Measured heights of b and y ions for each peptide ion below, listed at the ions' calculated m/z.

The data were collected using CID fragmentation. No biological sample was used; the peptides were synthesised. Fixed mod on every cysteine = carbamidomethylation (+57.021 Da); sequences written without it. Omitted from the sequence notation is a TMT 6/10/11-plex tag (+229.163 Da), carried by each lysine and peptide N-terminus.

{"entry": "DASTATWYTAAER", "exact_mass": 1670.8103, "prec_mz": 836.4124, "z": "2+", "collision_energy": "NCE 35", "peakList": [[1497.706, 500, "b12"], [1368.663, 180, "b11"], [1327.628, 1000, "y12"], [1297.626, 220, "b10"], [1256.591, 710, "y11"], [1226.589, 210, "b9"], [1169.559, 520, "y10"], [1125.541, 510, "b8"], [1068.511, 600, "y9"], [997.474, 740, "y8"], [962.478, 530, "b7"], [896.426, 540, "y7"], [776.399, 970, "b6"], [710.347, 450, "y6"], [675.351, 660, "b5"], [628.799, 30, "y11(2+)"], [604.314, 510, "b4"], [547.283, 250, "y5"], [503.266, 450, "b3"], [448.717, 10, "y7(2+)"], [446.236, 110, "y4"], [416.234, 420, "b2"], [375.199, 60, "y3"], [345.197, 860, "b1"], [304.162, 30, "y2"]]}

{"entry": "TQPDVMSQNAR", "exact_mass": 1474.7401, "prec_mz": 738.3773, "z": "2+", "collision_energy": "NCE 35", "peakList": [[1301.636, 130, "b10"], [1230.599, 40, "b9"], [1145.537, 230, "y10"], [1116.556, 90, "b8"], [1017.478, 920, "y9"], [988.497, 110, "b7"], [920.425, 40, "y8"], [901.465, 220, "b6"], [805.398, 1000, "y7"], [770.425, 210, "b5"], [706.330, 350, "y6"], [671.356, 830, "b4"], [575.290, 80, "y5"], [573.272, 20, "y10(2+)"], [556.329, 40, "b3"], [509.243, 10, "y9(2+)"], [488.258, 40, "y4"], [459.276, 410, "b2"], [403.203, 10, "y7(2+)"], [360.199, 30, "y3"], [331.218, 160, "b1"], [246.156, 10, "y2"]]}

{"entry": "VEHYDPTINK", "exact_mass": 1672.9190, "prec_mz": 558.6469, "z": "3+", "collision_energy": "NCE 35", "peakList": [[916.530, 40, "y6"], [873.430, 440, "b5"], [801.503, 370, "y5"], [758.403, 170, "b4"], [704.450, 60, "y4"], [649.833, 80, "b9(2+)"], [608.830, 30, "y8(2+)"], [603.403, 220, "y3"], [595.340, 120, "b3"], [592.811, 140, "b8(2+)"], [540.300, 180, "y7(2+)"], [536.269, 220, "b7(2+)"], [490.319, 730, "y2"], [485.745, 130, "b6(2+)"], [458.281, 90, "b2"], [437.219, 1000, "b5(2+)"], [401.255, 740, "y5(2+)"], [379.705, 70, "b4(2+)"], [376.276, 100, "y1"], [352.729, 10, "y4(2+)"], [329.239, 10, "b1"], [302.205, 20, "y3(2+)"], [298.174, 70, "b3(2+)"], [188.642, 40, "y1(2+)"]]}

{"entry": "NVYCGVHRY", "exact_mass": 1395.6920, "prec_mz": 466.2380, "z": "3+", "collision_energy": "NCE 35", "peakList": [[922.465, 80, "b6"], [823.397, 250, "b5"], [791.362, 310, "y6"], [766.376, 90, "b4"], [631.331, 770, "y5"], [608.316, 140, "b8(2+)"], [606.345, 620, "b3"], [574.310, 180, "y4"], [530.266, 100, "b7(2+)"], [527.250, 10, "y8(2+)"], [477.716, 40, "y7(2+)"], [475.241, 690, "y3"], [443.282, 1000, "b2"], [396.185, 430, "y6(2+)"], [344.213, 90, "b1"], [338.182, 400, "y2"], [316.169, 130, "y5(2+)"], [287.658, 60, "y4(2+)"], [238.124, 200, "y3(2+)"], [182.081, 30, "y1"]]}

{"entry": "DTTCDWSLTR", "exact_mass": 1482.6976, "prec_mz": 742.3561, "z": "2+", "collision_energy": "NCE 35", "peakList": [[1309.593, 40, "b9"], [1208.546, 40, "b8"], [1139.515, 120, "y9"], [1095.461, 80, "b7"], [1038.467, 50, "y8"], [1008.429, 60, "b6"], [937.420, 60, "y7"], [822.350, 1000, "b5"], [777.389, 50, "y6"], [707.323, 90, "b4"], [662.362, 960, "y5"], [547.292, 40, "b3"], [519.737, 10, "y8(2+)"], [476.283, 30, "y4"], [446.245, 40, "b2"], [389.251, 10, "y3"], [345.197, 90, "b1"]]}

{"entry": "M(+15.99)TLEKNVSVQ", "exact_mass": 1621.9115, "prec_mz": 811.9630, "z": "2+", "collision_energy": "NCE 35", "peakList": [[1476.850, 20, "b9"], [1377.781, 20, "b8"], [1290.749, 30, "b7"], [1246.720, 140, "y9"], [1191.681, 20, "b6"], [1145.673, 90, "y8"], [1077.638, 30, "b5"], [1032.589, 110, "y7"], [903.546, 240, "y6"], [738.928, 1000, "b9(2+)"], [720.380, 130, "b4"], [689.394, 870, "b8(2+)"], [645.878, 360, "b7(2+)"], [596.344, 140, "b6(2+)"], [591.337, 50, "b3"], [539.323, 50, "b5(2+)"], [478.253, 20, "b2"], [432.245, 10, "y4"], [377.206, 40, "b1"]]}

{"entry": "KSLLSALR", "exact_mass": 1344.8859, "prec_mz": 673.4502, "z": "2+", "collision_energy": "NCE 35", "peakList": [[1171.781, 590, "b7"], [1058.697, 330, "b6"], [987.660, 160, "b5"], [900.628, 230, "b4"], [787.544, 180, "b3"], [759.472, 420, "y7"], [587.428, 470, "b1"], [586.394, 1000, "b7(2+)"], [559.356, 170, "y5"], [529.852, 910, "b6(2+)"], [494.334, 790, "b5(2+)"], [450.818, 280, "b4(2+)"], [446.272, 100, "y4"], [380.240, 100, "y7(2+)"], [359.240, 50, "y3"], [288.203, 30, "y2"], [280.182, 20, "y5(2+)"]]}

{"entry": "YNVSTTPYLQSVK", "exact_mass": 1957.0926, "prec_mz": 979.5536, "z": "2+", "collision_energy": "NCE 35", "peakList": [[1582.831, 200, "b12"], [1565.874, 280, "y12"], [1483.763, 80, "b11"], [1451.831, 120, "y11"], [1396.731, 200, "b10"], [1352.762, 480, "y10"], [1268.672, 160, "b9"], [1265.730, 200, "y9"], [1164.683, 280, "y8"], [1155.588, 120, "b8"], [1063.635, 1000, "y7"], [895.472, 600, "b6"], [803.519, 120, "y5"], [794.425, 240, "b5"], [693.377, 200, "b4"], [690.435, 200, "y4"], [606.345, 280, "b3"], [562.376, 240, "y3"], [507.276, 320, "b2"], [475.344, 120, "y2"], [393.234, 120, "b1"], [376.276, 360, "y1"]]}